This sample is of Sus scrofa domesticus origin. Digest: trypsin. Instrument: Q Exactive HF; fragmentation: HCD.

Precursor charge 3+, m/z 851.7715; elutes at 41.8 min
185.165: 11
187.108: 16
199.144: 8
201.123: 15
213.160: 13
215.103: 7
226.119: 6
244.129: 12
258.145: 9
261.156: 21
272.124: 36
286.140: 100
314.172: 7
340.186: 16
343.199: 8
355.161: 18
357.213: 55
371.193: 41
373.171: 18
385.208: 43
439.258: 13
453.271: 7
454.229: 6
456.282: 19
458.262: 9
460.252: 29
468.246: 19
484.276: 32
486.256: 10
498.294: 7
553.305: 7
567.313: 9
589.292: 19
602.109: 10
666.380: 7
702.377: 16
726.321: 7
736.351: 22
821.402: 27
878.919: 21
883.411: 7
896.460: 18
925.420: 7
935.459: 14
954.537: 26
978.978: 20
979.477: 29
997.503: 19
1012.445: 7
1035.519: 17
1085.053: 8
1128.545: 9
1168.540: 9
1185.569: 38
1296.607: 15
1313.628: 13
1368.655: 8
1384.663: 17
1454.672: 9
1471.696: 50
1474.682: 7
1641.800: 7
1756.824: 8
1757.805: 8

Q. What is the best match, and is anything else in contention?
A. IGDVVLSIDGISAQGMTH(cam)LEAQNK (confidence 90%)

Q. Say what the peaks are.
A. 185.165 is internal VL-CO | 187.108 is internal DV-CO | 199.144 is internal VV | 201.123 is internal LS | 213.160 is internal VL | 215.103 is internal DV | 244.129 is y2-NH3 | 258.145 is a3 | 261.156 is y2 | 272.124 is internal GDV | 286.140 is b3 | 314.172 is internal DVV | 357.213 is a4 | 371.193 is internal GDVV | 373.171 is internal SIDG | 385.208 is b4 | 456.282 is a5 | 460.252 is y4 | 484.276 is b5 | 589.292 is y5 | 666.380 is b7-H2O | 702.377 is y6 | 736.351 is y13++ | 821.402 is y15++ | 878.919 is y16++ | 896.460 is y7 | 935.459 is y17++ | 978.978 is y18++ | 979.477 is y18++ 13C | 997.503 is y8 | 1035.519 is y19++ | 1085.053 is y20++ | 1128.545 is y9 | 1168.540 is y10-NH3 | 1185.569 is y10 | 1296.607 is y11-NH3 | 1313.628 is y11 | 1384.663 is y12 | 1454.672 is y13-NH3 | 1471.696 is y13 | 1641.800 is y15 | 1756.824 is y16

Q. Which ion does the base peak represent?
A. Ion: b3. m/z: 286.140. Corresponds to the first 3 residues (IGD), charge 1+.

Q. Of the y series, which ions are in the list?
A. y2, y4, y5, y6, y7, y8, y9, y10, y11, y12, y13, y15, y16, y17, y18, y19 and y20.

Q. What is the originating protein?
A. PDZ and LIM domain 5 (PDLIM5, A0A8D1KNL1), residues 46 to 69.

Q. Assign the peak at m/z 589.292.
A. The peak at m/z 589.292 is assigned to y5, which represents the last 5 residues (EAQNK), charge 1+.